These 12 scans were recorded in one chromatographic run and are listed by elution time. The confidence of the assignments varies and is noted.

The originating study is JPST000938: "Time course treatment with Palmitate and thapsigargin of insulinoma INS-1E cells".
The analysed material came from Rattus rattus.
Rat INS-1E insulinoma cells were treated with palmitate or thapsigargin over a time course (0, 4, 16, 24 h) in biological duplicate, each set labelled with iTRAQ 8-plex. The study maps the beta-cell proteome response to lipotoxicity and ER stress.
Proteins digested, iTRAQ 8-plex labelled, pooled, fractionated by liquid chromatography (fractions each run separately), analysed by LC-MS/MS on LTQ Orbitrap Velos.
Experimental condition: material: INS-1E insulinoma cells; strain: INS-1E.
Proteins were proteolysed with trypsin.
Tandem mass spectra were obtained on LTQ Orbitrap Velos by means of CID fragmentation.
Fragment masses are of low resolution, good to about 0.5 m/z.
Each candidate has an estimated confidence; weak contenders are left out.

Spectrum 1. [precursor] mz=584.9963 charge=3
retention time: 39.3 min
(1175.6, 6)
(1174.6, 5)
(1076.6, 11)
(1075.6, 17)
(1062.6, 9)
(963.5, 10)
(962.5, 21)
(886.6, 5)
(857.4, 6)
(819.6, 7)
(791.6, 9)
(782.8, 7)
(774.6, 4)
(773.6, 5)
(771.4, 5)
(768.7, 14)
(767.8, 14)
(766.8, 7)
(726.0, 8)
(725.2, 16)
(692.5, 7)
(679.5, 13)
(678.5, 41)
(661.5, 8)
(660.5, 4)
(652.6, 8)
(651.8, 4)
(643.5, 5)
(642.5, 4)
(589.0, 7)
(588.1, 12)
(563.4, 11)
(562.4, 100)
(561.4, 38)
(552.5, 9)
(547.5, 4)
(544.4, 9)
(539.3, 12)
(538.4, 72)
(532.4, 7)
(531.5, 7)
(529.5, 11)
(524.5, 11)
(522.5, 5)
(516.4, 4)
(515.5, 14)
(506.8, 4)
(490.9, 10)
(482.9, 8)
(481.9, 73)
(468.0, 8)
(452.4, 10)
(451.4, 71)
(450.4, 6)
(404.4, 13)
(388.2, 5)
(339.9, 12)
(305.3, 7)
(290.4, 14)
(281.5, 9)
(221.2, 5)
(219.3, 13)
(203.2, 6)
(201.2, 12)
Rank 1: [+42.0106]-M[+15.9949]NLM[+15.9949]LIREVQK[+304.2054] 60%
Fragment matches:
(1175.6, 6) = ?
(1174.6, 5) = b9
(1076.6, 11) = b8 M+1
(1075.6, 17) = b8
(1062.6, 9) = ?
(963.5, 10) = ?
(962.5, 21) = ?
(886.6, 5) = ?
(857.4, 6) = ?
(819.6, 7) = ?
(791.6, 9) = ?
(782.8, 7) = y10++
(774.6, 4) = ?
(773.6, 5) = ?
(771.4, 5) = ?
(768.7, 14) = ?
(767.8, 14) = ?
(766.8, 7) = ?
(726.0, 8) = ?
(725.2, 16) = ?
(692.5, 7) = ?
(679.5, 13) = y3 M+1
(678.5, 41) = y3
(661.5, 8) = y3-NH3
(660.5, 4) = ?
(652.6, 8) = ?
(651.8, 4) = ?
(643.5, 5) = ?
(642.5, 4) = ?
(589.0, 7) = ?
(588.1, 12) = b9++
(563.4, 11) = y2-NH3 M+1
(562.4, 100) = y2-NH3
(561.4, 38) = y2-H2O
(552.5, 9) = ?
(547.5, 4) = ?
(544.4, 9) = ?
(539.3, 12) = ?
(538.4, 72) = b8++
(532.4, 7) = ?
(531.5, 7) = ?
(529.5, 11) = b8-H2O++
(524.5, 11) = ?
(522.5, 5) = ?
(516.4, 4) = ?
(515.5, 14) = ?
(506.8, 4) = ?
(490.9, 10) = ?
(482.9, 8) = ?
(481.9, 73) = ?
(468.0, 8) = ?
(452.4, 10) = y1 M+1
(451.4, 71) = y1
(450.4, 6) = ?
(404.4, 13) = y4++
(388.2, 5) = ?
(339.9, 12) = ?
(305.3, 7) = ?
(290.4, 14) = y2++
(281.5, 9) = ?
(221.2, 5) = ?
(219.3, 13) = ?
(203.2, 6) = ?
(201.2, 12) = ?

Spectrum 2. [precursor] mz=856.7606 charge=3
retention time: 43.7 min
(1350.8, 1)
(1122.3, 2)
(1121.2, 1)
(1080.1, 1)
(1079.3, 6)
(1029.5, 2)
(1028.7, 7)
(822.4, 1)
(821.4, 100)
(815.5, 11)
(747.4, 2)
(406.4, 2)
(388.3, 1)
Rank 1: [+304.2054]-AEEAAEAELM[+15.9949]EAWASTARRR 60%
Fragment matches:
(1350.8, 1) = y11
(1122.3, 2) = ?
(1121.2, 1) = ?
(1080.1, 1) = ?
(1079.3, 6) = ?
(1029.5, 2) = ?
(1028.7, 7) = ?
(822.4, 1) = ?
(821.4, 100) = ?
(815.5, 11) = ?
(747.4, 2) = ?
(406.4, 2) = ?
(388.3, 1) = ?

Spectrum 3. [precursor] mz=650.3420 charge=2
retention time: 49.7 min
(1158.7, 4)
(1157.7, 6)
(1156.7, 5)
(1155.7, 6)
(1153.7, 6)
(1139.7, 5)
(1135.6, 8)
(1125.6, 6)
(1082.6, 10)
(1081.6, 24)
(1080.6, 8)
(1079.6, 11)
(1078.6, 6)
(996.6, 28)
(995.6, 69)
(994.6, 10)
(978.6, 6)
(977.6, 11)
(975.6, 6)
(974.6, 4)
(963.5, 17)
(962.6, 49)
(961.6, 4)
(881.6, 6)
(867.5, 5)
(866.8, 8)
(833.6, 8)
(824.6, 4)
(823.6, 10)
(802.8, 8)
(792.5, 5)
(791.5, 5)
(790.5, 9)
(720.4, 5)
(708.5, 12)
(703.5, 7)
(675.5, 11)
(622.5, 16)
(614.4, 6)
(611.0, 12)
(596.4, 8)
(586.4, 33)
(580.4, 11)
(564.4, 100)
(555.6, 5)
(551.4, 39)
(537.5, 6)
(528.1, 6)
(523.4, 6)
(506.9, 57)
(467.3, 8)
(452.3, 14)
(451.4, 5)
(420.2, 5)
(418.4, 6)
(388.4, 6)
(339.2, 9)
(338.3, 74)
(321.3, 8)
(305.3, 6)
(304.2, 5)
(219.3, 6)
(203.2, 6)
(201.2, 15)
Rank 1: not identified

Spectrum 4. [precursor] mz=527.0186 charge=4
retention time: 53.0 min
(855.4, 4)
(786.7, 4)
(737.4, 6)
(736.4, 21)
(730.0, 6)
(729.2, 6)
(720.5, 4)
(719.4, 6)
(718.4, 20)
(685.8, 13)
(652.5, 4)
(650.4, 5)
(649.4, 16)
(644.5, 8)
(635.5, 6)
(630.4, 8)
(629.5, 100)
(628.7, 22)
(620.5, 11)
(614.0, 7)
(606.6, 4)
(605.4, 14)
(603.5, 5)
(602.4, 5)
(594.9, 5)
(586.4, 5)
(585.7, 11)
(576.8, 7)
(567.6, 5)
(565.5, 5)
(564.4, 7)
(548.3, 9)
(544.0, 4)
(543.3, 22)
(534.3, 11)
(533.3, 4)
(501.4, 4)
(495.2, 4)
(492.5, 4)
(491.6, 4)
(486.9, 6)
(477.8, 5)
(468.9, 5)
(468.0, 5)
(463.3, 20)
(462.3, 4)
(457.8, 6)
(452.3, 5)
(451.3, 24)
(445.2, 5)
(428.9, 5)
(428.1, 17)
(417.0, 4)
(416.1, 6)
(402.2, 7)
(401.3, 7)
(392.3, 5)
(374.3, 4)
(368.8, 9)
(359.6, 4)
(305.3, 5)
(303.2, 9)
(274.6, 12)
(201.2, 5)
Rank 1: none found

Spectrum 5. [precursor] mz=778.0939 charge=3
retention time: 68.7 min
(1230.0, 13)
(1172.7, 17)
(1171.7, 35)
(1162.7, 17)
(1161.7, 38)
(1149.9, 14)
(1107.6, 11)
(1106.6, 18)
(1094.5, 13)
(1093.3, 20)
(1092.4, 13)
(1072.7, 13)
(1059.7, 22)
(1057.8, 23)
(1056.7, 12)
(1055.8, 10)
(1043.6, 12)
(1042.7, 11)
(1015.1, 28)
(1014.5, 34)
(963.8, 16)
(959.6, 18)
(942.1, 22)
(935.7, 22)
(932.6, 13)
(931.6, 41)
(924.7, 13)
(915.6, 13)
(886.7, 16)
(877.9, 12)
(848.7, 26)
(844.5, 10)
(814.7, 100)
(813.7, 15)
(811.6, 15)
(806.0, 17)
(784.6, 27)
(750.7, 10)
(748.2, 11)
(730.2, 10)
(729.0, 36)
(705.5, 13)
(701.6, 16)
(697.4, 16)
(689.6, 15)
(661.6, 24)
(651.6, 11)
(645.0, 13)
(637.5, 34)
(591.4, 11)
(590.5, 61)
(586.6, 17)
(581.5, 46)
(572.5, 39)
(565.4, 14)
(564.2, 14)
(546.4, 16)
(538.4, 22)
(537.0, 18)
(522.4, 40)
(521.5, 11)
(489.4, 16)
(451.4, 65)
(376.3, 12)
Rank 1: [+304.2054]-M[+15.9949]LPPEALVPYYTDAK[+304.2054] 80%
Fragment matches:
(1230.0, 13) = ?
(1172.7, 17) = b8 M+1
(1171.7, 35) = b8
(1162.7, 17) = y7 M+1
(1161.7, 38) = y7
(1149.9, 14) = ?
(1107.6, 11) = ?
(1106.6, 18) = ?
(1094.5, 13) = ?
(1093.3, 20) = ?
(1092.4, 13) = ?
(1072.7, 13) = b7
(1059.7, 22) = ?
(1057.8, 23) = ?
(1056.7, 12) = ?
(1055.8, 10) = ?
(1043.6, 12) = ?
(1042.7, 11) = ?
(1015.1, 28) = ?
(1014.5, 34) = ?
(963.8, 16) = ?
(959.6, 18) = b6
(942.1, 22) = ?
(935.7, 22) = ?
(932.6, 13) = ?
(931.6, 41) = a6
(924.7, 13) = ?
(915.6, 13) = ?
(886.7, 16) = ?
(877.9, 12) = ?
(848.7, 26) = b12++
(844.5, 10) = ?
(814.7, 100) = ?
(813.7, 15) = ?
(811.6, 15) = ?
(806.0, 17) = ?
(784.6, 27) = ?
(750.7, 10) = ?
(748.2, 11) = ?
(730.2, 10) = ?
(729.0, 36) = ?
(705.5, 13) = ?
(701.6, 16) = ?
(697.4, 16) = ?
(689.6, 15) = ?
(661.6, 24) = ?
(651.6, 11) = ?
(645.0, 13) = ?
(637.5, 34) = y3
(591.4, 11) = ?
(590.5, 61) = ?
(586.6, 17) = b8++
(581.5, 46) = y7++
(572.5, 39) = ?
(565.4, 14) = ?
(564.2, 14) = ?
(546.4, 16) = ?
(538.4, 22) = ?
(537.0, 18) = b7++
(522.4, 40) = y2
(521.5, 11) = ?
(489.4, 16) = ?
(451.4, 65) = y1
(376.3, 12) = ?

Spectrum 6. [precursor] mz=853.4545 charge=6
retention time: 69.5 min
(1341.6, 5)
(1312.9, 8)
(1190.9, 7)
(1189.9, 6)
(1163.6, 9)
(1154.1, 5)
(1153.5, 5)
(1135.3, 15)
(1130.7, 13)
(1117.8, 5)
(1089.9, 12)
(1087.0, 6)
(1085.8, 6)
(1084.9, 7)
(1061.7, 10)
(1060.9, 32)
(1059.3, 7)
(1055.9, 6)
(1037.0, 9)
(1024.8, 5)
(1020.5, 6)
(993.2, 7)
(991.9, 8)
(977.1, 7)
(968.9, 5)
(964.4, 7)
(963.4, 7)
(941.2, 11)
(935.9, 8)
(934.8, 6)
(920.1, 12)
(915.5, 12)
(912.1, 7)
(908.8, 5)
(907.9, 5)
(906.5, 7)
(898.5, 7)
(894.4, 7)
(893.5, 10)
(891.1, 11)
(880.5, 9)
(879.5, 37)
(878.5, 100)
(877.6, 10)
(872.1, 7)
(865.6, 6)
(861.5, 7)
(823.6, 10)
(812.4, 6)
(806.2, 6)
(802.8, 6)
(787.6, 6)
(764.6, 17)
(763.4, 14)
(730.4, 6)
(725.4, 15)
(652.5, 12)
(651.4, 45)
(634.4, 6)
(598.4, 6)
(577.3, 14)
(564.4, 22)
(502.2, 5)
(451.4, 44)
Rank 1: no peptide assigned

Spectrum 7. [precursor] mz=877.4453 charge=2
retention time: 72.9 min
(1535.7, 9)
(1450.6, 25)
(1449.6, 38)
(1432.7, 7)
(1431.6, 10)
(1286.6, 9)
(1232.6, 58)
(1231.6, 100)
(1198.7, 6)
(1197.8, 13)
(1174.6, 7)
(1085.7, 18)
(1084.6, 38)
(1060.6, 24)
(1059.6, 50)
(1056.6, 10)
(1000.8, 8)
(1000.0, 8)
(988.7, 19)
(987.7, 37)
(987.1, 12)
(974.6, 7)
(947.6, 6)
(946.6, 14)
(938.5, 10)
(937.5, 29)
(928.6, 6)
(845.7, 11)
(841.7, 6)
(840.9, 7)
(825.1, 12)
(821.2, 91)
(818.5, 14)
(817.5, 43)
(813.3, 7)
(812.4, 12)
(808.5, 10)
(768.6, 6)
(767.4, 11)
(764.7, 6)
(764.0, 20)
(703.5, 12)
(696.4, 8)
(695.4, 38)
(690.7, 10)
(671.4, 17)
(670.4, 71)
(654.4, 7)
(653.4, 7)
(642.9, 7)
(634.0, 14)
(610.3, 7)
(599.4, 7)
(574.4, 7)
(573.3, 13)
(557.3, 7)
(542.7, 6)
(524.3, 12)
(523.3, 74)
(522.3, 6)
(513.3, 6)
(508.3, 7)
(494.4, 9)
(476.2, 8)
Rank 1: no reliable match

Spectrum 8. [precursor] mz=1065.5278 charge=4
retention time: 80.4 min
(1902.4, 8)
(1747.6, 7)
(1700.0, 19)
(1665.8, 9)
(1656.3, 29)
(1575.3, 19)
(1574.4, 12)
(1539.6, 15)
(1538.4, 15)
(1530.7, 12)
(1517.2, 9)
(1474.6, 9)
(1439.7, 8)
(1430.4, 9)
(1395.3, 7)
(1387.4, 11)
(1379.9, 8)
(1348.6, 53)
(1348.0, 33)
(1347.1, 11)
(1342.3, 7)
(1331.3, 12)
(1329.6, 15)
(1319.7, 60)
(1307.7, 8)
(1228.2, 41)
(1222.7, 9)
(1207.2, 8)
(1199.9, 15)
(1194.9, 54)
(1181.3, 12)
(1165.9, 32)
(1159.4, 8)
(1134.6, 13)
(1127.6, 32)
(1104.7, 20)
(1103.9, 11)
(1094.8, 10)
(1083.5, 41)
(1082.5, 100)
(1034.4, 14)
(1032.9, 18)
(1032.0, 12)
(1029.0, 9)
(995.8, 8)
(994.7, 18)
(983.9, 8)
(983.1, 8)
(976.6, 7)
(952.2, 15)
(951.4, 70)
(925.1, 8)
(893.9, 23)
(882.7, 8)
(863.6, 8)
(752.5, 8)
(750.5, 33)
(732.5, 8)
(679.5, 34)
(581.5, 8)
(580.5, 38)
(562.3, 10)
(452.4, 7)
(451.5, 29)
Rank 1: [+304.2054]-TYLQALPYFDRLDYVSM[+15.9949]M[+15.9949]C[+57.0215]NEQAYSLAVEK[+304.2054] 90%
Fragment matches:
(1902.4, 8) = ?
(1747.6, 7) = ?
(1700.0, 19) = ?
(1665.8, 9) = ?
(1656.3, 29) = ?
(1575.3, 19) = ?
(1574.4, 12) = ?
(1539.6, 15) = ?
(1538.4, 15) = b22++
(1530.7, 12) = ?
(1517.2, 9) = ?
(1474.6, 9) = b21++
(1439.7, 8) = ?
(1430.4, 9) = ?
(1395.3, 7) = ?
(1387.4, 11) = ?
(1379.9, 8) = ?
(1348.6, 53) = ?
(1348.0, 33) = ?
(1347.1, 11) = ?
(1342.3, 7) = ?
(1331.3, 12) = ?
(1329.6, 15) = ?
(1319.7, 60) = ?
(1307.7, 8) = ?
(1228.2, 41) = ?
(1222.7, 9) = ?
(1207.2, 8) = ?
(1199.9, 15) = ?
(1194.9, 54) = ?
(1181.3, 12) = ?
(1165.9, 32) = ?
(1159.4, 8) = ?
(1134.6, 13) = ?
(1127.6, 32) = ?
(1104.7, 20) = ?
(1103.9, 11) = ?
(1094.8, 10) = ?
(1083.5, 41) = ?
(1082.5, 100) = b15++
(1034.4, 14) = ?
(1032.9, 18) = b14++
(1032.0, 12) = ?
(1029.0, 9) = ?
(995.8, 8) = b6 M+1
(994.7, 18) = b6
(983.9, 8) = ?
(983.1, 8) = ?
(976.6, 7) = b6-H2O
(952.2, 15) = ?
(951.4, 70) = b13++
(925.1, 8) = ?
(893.9, 23) = b12++
(882.7, 8) = ?
(863.6, 8) = y5
(752.5, 8) = ?
(750.5, 33) = y4
(732.5, 8) = y4-H2O
(679.5, 34) = y3
(581.5, 8) = y2 M+1
(580.5, 38) = y2
(562.3, 10) = y2-H2O
(452.4, 7) = y1 M+1
(451.5, 29) = y1

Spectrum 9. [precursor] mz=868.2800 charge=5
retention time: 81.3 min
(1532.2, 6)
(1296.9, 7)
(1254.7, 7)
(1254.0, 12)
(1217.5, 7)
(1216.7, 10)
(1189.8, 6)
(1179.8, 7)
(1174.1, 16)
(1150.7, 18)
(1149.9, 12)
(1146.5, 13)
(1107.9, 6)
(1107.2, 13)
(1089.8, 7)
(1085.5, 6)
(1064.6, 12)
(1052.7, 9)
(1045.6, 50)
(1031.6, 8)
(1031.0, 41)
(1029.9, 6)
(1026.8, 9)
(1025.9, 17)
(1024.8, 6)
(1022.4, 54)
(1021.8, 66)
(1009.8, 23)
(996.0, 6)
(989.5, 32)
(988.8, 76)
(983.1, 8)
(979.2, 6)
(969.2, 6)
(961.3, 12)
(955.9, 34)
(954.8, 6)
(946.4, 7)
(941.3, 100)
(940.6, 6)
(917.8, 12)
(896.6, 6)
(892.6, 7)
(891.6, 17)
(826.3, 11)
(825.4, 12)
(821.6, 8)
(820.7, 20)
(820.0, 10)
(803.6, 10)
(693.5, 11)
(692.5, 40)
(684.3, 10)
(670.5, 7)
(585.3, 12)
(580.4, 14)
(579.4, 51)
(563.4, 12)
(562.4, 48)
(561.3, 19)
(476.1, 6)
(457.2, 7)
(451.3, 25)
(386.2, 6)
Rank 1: unknown

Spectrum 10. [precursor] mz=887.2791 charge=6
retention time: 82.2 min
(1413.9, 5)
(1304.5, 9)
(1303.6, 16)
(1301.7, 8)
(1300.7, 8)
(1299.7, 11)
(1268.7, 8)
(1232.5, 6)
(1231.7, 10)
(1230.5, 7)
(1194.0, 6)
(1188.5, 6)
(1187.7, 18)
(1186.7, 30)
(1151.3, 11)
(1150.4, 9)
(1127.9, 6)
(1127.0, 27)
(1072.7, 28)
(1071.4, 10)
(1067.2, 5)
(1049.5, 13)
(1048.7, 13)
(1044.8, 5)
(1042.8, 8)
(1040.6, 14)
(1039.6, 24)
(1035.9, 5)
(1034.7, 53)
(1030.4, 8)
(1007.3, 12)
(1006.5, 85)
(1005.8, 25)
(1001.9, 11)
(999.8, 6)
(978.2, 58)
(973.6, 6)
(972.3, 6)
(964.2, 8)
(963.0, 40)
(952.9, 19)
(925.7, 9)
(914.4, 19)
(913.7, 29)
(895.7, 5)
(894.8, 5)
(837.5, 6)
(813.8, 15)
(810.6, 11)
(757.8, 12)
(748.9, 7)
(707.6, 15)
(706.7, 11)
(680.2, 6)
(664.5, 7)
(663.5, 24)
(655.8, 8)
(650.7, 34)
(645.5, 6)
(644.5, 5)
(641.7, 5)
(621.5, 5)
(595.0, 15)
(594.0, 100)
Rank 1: no reliable match

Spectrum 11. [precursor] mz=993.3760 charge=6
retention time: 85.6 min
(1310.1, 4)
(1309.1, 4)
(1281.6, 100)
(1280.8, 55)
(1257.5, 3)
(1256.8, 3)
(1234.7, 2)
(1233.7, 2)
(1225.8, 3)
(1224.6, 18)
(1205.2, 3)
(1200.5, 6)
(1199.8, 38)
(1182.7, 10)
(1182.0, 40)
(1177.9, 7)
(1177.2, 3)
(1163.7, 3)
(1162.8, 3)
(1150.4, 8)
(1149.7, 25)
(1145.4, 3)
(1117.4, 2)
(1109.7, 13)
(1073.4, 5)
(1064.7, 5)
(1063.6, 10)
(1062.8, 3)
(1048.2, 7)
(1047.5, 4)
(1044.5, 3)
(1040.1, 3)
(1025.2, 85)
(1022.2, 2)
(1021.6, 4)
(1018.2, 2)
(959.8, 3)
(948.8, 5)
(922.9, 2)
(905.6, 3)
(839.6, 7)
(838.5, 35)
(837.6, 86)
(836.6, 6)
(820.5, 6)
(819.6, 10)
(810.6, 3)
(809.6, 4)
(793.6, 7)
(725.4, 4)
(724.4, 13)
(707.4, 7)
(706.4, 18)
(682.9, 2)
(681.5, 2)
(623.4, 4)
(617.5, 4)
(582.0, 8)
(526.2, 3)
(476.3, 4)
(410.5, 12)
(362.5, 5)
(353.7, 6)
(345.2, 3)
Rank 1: none found

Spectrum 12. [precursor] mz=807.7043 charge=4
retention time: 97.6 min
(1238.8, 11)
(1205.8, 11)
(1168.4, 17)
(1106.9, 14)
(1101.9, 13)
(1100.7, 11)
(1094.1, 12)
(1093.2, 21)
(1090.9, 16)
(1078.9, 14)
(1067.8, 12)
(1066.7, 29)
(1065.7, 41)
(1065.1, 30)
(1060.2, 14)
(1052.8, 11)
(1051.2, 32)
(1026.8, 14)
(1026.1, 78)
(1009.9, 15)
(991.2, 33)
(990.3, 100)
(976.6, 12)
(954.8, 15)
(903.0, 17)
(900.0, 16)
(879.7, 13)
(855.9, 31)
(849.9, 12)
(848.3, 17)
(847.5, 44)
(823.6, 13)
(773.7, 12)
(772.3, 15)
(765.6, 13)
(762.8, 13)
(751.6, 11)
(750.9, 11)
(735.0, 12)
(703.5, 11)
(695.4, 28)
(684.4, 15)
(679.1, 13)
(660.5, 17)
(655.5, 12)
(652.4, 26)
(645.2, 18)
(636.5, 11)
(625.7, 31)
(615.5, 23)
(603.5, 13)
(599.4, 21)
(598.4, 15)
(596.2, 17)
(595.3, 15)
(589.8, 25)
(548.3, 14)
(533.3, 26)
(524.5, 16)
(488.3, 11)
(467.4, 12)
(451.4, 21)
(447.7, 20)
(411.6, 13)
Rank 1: [+304.2054]-LAYVAAGDLAPINAFIGGLAAQEVM[+15.9949]K[+304.2054] 90%
Fragment matches:
(1238.8, 11) = ?
(1205.8, 11) = ?
(1168.4, 17) = y20++
(1106.9, 14) = ?
(1101.9, 13) = ?
(1100.7, 11) = ?
(1094.1, 12) = ?
(1093.2, 21) = ?
(1090.9, 16) = ?
(1078.9, 14) = ?
(1067.8, 12) = ?
(1066.7, 29) = ?
(1065.7, 41) = b8
(1065.1, 30) = ?
(1060.2, 14) = ?
(1052.8, 11) = ?
(1051.2, 32) = ?
(1026.8, 14) = ?
(1026.1, 78) = ?
(1009.9, 15) = ?
(991.2, 33) = ?
(990.3, 100) = y16++
(976.6, 12) = ?
(954.8, 15) = y5
(903.0, 17) = ?
(900.0, 16) = ?
(879.7, 13) = ?
(855.9, 31) = ?
(849.9, 12) = ?
(848.3, 17) = ?
(847.5, 44) = ?
(823.6, 13) = ?
(773.7, 12) = ?
(772.3, 15) = ?
(765.6, 13) = ?
(762.8, 13) = ?
(751.6, 11) = b4
(750.9, 11) = ?
(735.0, 12) = ?
(703.5, 11) = ?
(695.4, 28) = ?
(684.4, 15) = ?
(679.1, 13) = ?
(660.5, 17) = ?
(655.5, 12) = ?
(652.4, 26) = b3
(645.2, 18) = ?
(636.5, 11) = ?
(625.7, 31) = b10++
(615.5, 23) = ?
(603.5, 13) = ?
(599.4, 21) = ?
(598.4, 15) = y2
(596.2, 17) = ?
(595.3, 15) = ?
(589.8, 25) = ?
(548.3, 14) = ?
(533.3, 26) = ?
(524.5, 16) = ?
(488.3, 11) = ?
(467.4, 12) = ?
(451.4, 21) = y1
(447.7, 20) = ?
(411.6, 13) = ?